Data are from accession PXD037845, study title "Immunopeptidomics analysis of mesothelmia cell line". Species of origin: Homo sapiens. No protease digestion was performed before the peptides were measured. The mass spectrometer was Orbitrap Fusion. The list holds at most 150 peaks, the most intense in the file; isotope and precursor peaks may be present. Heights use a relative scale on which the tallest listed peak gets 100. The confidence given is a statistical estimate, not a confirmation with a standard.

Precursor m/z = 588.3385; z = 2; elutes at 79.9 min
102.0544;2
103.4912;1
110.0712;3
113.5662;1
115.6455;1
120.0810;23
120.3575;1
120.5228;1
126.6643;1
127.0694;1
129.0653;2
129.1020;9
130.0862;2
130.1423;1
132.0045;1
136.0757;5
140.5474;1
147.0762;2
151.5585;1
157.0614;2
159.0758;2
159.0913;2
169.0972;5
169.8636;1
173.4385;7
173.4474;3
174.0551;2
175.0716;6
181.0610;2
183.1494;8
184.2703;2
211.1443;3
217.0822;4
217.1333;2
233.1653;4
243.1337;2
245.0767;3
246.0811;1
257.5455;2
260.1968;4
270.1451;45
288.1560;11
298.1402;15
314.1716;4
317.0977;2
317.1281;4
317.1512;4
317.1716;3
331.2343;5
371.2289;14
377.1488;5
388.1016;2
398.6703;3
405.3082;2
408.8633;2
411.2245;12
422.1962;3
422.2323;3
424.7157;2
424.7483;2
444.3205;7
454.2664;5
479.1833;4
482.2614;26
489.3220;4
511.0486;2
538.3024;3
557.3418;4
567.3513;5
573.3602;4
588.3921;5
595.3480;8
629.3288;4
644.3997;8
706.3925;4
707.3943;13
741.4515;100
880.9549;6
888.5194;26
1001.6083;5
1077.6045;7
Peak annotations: 102.0544 immonium E | 120.0810 immonium F | 129.1020 y1-H2O | 130.0862 y1-NH3 | 147.0762 a2 | 157.0614 b2-H2O | 169.0972 internal PA | 175.0716 b2 | 243.1337 internal EL | 260.1968 y2 | 270.1451 b3-H2O | 288.1560 b3 | 298.1402 internal PAE | 314.1716 internal AEL | 331.2343 y3 | 371.2289 y7 2+ | 411.2245 internal PAEL | 444.3205 y4 | 482.2614 internal PAELA | 573.3602 y5 | 595.3480 internal PAELAL | 644.3997 y6 | 741.4515 y7 | 888.5194 y8 | 1001.6083 y9
Candidates, best first:
- SSLFPAELALK | very high, 99%
Mods: none
Chemical formula: C55H90N12O16
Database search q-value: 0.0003
Species: Homo sapiens
Measured neutral mass: 1174.662 Da